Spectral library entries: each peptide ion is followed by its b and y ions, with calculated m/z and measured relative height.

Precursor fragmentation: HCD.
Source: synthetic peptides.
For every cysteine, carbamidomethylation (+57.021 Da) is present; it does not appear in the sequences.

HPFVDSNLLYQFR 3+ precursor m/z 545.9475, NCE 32
BEGIN PEAKS
- pic 175.119 intensité 60 (y1)
- pic 235.119 intensité 100 (b2)
- pic 298.645 intensité 10 (b5²⁺)
- pic 307.158 intensité 40 (y4²⁺)
- pic 322.187 intensité 70 (y2)
- pic 342.161 intensité 10 (b6²⁺)
- pic 363.700 intensité 10 (y5²⁺)
- pic 382.187 intensité 30 (b3)
- pic 450.246 intensité 180 (y3)
- pic 481.256 intensité 50 (b4)
- pic 596.283 intensité 120 (b5)
- pic 613.309 intensité 999 (y4)
- pic 683.315 intensité 60 (b6)
- pic 726.393 intensité 450 (y5)
- pic 797.358 intensité 410 (b7)
- pic 839.477 intensité 50 (y6)
- pic 910.442 intensité 210 (b8)
- pic 1023.526 intensité 30 (b9)
END PEAKS

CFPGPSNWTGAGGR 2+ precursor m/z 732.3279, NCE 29
BEGIN PEAKS
- pic 175.119 intensité 10 (y1)
- pic 308.106 intensité 90 (b2)
- pic 405.159 intensité 20 (b3)
- pic 417.220 intensité 50 (y5)
- pic 501.741 intensité 120 (y10²⁺)
- pic 518.268 intensité 70 (y6)
- pic 530.252 intensité 40 (y11²⁺)
- pic 578.778 intensité 999 (y12²⁺)
- pic 652.313 intensité 40 (y13²⁺)
- pic 704.347 intensité 50 (y7)
- pic 818.390 intensité 30 (y8)
- pic 905.422 intensité 20 (y9)
- pic 1002.475 intensité 90 (y10)
- pic 1059.497 intensité 90 (y11)
- pic 1156.549 intensité 380 (y12)
END PEAKS

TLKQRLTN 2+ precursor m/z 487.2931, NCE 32
BEGIN PEAKS
- pic 133.061 intensité 130 (y1)
- pic 215.139 intensité 260 (b2)
- pic 234.108 intensité 70 (y2)
- pic 370.742 intensité 80 (b6²⁺)
- pic 380.227 intensité 549 (y6²⁺)
- pic 436.769 intensité 130 (y7²⁺)
- pic 503.294 intensité 100 (y4)
- pic 627.394 intensité 100 (b5)
- pic 631.352 intensité 619 (y5)
- pic 740.478 intensité 80 (b6)
- pic 759.447 intensité 999 (y6)
END PEAKS

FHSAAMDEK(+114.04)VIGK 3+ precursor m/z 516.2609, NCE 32
BEGIN PEAKS
- pic 147.113 intensité 739 (y1)
- pic 159.113 intensité 40 (y3²⁺)
- pic 204.134 intensité 999 (y2)
- pic 285.135 intensité 659 (b2)
- pic 317.218 intensité 410 (y3)
- pic 329.716 intensité 70 (y5²⁺)
- pic 372.167 intensité 110 (b3)
- pic 416.287 intensité 320 (y4)
- pic 443.204 intensité 90 (b4)
- pic 514.241 intensité 529 (b5)
- pic 566.248 intensité 40 (b9²⁺)
- pic 645.281 intensité 160 (b6)
- pic 658.425 intensité 240 (y5)
- pic 700.354 intensité 50 (y12²⁺)
- pic 760.308 intensité 220 (b7)
- pic 787.467 intensité 130 (y6)
- pic 889.351 intensité 130 (b8)
- pic 902.494 intensité 200 (y7)
- pic 1033.535 intensité 40 (y8)
END PEAKS

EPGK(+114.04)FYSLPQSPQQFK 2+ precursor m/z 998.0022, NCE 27
BEGIN PEAKS
- pic 147.113 intensité 20 (y1)
- pic 294.181 intensité 40 (y2)
- pic 422.240 intensité 40 (y3)
- pic 526.262 intensité 30 (b4)
- pic 550.298 intensité 10 (y4)
- pic 647.351 intensité 250 (y5)
- pic 673.330 intensité 80 (b5)
- pic 734.383 intensité 120 (y6)
- pic 735.375 intensité 30 (y12²⁺)
- pic 836.394 intensité 40 (b6)
- pic 856.444 intensité 10 (y13²⁺)
- pic 862.442 intensité 10 (y7)
- pic 884.954 intensité 70 (y14²⁺)
- pic 923.426 intensité 20 (b7)
- pic 933.481 intensité 90 (y15²⁺)
- pic 959.495 intensité 999 (y8)
- pic 1036.510 intensité 110 (b8)
- pic 1072.579 intensité 160 (y9)
- pic 1159.611 intensité 300 (y10)
- pic 1322.674 intensité 230 (y11)
- pic 1348.653 intensité 20 (b11)
- pic 1469.742 intensité 250 (y12)
- pic 1701.823 intensité 10 (b14)
- pic 1768.902 intensité 10 (y14)
END PEAKS

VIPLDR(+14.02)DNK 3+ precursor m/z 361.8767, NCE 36
BEGIN PEAKS
- pic 147.113 intensité 260 (y1)
- pic 213.160 intensité 240 (b2)
- pic 261.156 intensité 440 (y2)
- pic 273.653 intensité 10 (y4²⁺)
- pic 331.167 intensité 20 (y5²⁺)
- pic 376.183 intensité 150 (y3)
- pic 387.709 intensité 90 (y6²⁺)
- pic 436.235 intensité 150 (y7²⁺)
- pic 546.299 intensité 350 (y4)
- pic 661.326 intensité 749 (y5)
- pic 774.410 intensité 999 (y6)
- pic 871.463 intensité 40 (y7)
END PEAKS

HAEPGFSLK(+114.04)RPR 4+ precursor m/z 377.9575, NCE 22
BEGIN PEAKS
- pic 175.119 intensité 10 (y1)
- pic 209.103 intensité 70 (b2)
- pic 218.103 intensité 10 (b4²⁺)
- pic 246.614 intensité 20 (b5²⁺)
- pic 272.172 intensité 20 (y2)
- pic 290.847 intensité 40 (y6³⁺)
- pic 335.709 intensité 40 (y4²⁺)
- pic 338.146 intensité 350 (b3)
- pic 339.870 intensité 100 (y7³⁺)
- pic 391.228 intensité 90 (y9³⁺)
- pic 392.251 intensité 110 (y5²⁺)
- pic 435.767 intensité 999 (y6²⁺)
- pic 492.220 intensité 400 (b5)
- pic 509.301 intensité 509 (y7²⁺)
- pic 537.812 intensité 280 (y8²⁺)
- pic 586.338 intensité 20 (y9²⁺)
- pic 639.289 intensité 40 (b6)
END PEAKS

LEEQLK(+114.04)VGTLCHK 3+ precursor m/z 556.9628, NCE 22
BEGIN PEAKS
- pic 243.134 intensité 60 (b2)
- pic 428.232 intensité 10 (b6²⁺)
- pic 500.235 intensité 10 (b4)
- pic 528.785 intensité 20 (y8²⁺)
- pic 556.801 intensité 230 (b9²⁺)
- pic 557.286 intensité 999 (y4)
- pic 585.327 intensité 20 (y9²⁺)
- pic 613.319 intensité 20 (b5)
- pic 649.356 intensité 20 (y10²⁺)
- pic 658.334 intensité 10 (y5)
- pic 713.877 intensité 210 (y11²⁺)
- pic 715.356 intensité 50 (y6)
- pic 778.398 intensité 80 (y12²⁺)
- pic 814.424 intensité 20 (y7)
- pic 855.457 intensité 10 (b6)
END PEAKS

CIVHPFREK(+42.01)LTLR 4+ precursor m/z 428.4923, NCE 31
BEGIN PEAKS
- pic 175.119 intensité 60 (y1)
- pic 274.122 intensité 40 (b2)
- pic 288.203 intensité 30 (y2)
- pic 389.251 intensité 60 (y3)
- pic 401.245 intensité 200 (y6²⁺)
- pic 446.926 intensité 100 (y10³⁺)
- pic 479.296 intensité 30 (y7²⁺)
- pic 502.335 intensité 20 (y4)
- pic 552.830 intensité 240 (y8²⁺)
- pic 601.356 intensité 999 (y9²⁺)
- pic 669.886 intensité 100 (y10²⁺)
- pic 712.379 intensité 40 (b11²⁺)
- pic 801.483 intensité 10 (y6)
END PEAKS

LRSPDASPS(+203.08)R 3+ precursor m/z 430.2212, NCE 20
BEGIN PEAKS
- pic 175.119 intensité 10 (y1)
- pic 270.192 intensité 20 (b2)
- pic 281.645 intensité 180 (y3²⁺)
- pic 285.156 intensité 60 (b5²⁺)
- pic 320.674 intensité 130 (b6²⁺)
- pic 325.161 intensité 40 (y4²⁺)
- pic 364.190 intensité 470 (b7²⁺)
- pic 562.283 intensité 999 (y3)
- pic 569.304 intensité 290 (b5)
- pic 640.341 intensité 310 (b6)
- pic 649.315 intensité 110 (y4)
- pic 720.352 intensité 40 (y5)
- pic 727.373 intensité 140 (b7)
END PEAKS